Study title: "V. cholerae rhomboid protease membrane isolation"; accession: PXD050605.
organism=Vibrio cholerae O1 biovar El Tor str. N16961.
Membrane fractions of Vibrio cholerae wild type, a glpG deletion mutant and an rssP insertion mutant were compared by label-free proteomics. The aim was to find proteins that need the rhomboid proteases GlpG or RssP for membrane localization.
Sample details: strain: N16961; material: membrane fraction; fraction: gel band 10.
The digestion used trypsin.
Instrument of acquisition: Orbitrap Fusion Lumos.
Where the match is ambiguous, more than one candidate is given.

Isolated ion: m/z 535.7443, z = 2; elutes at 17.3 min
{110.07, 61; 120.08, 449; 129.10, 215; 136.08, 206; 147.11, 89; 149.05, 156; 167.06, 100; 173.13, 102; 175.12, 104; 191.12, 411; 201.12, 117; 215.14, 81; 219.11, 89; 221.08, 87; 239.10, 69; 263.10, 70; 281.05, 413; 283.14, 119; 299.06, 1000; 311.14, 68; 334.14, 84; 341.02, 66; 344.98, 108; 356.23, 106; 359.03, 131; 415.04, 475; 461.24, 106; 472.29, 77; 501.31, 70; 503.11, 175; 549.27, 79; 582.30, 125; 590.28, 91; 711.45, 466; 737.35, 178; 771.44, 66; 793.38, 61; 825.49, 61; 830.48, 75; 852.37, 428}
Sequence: AFDFEGQEK
Estimated probability: 0.99
PTMs: none; Chemical formula: C48H67N11O17; Mass error: +2.2 ppm; Matched intensity: 30%; Bonds covered: 5 of 8; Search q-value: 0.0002; Protein's organism: Vibrio cholerae; Order not fixed by the main ion series: A1-F2, G6-E8
Fragment matches:
| m/z | ion |
|---|---|
| 120.08 | immonium F |
| 129.10 | y1-H2O |
| 147.11 | y1 |
| 191.12 | a2 |
| 219.11 | b2 |
| 334.14 | b3 |
| 461.24 | y4 |
| 590.28 | y5 |
| 737.35 | y6 |
| 852.37 | y7 |